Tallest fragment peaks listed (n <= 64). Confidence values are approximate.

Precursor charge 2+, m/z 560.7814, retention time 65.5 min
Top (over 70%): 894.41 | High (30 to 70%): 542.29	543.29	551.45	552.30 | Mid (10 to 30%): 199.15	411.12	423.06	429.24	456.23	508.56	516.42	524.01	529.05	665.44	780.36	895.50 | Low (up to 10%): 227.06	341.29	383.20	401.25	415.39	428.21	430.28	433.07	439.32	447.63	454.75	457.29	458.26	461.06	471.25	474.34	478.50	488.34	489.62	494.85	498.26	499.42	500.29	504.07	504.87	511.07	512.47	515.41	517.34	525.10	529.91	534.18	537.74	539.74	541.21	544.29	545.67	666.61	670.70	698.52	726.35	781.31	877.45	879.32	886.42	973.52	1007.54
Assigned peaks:
199.15 a2
227.06 b2
341.29 b3
423.06 y3
456.23 b4
457.29 b4 M+1
534.18 y4-H2O
551.45 precursor-H2O 2+
552.30 y4
665.44 y5
666.61 y5 M+1
698.52 b6
780.36 y6
781.31 y6 M+1
877.45 y7-NH3
894.41 y7
895.50 y7 M+1
1007.54 y8
Peptide matches:
* LLNDIEEM[Oxidation]K 0.99
Mods: oxidation on M8
Chemical formula: C47H81N11O18S
Theoretical neutral mass: 1119.5482 Da
Explained intensity: 48%
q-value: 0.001
Measured neutral mass: 1119.548 Da
Residues the ladder does not order: E7-K9

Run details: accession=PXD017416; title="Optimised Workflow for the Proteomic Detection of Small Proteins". Sample conditions: organism: Bacillus subtilis; strain: 168 trp+; material: cells; extract: Arg-C digest; method: LTQ Orbitrap Elite, CID. Ions fragmented via CID. Low-resolution MS/MS; allow 0.5 m/z on fragment masses.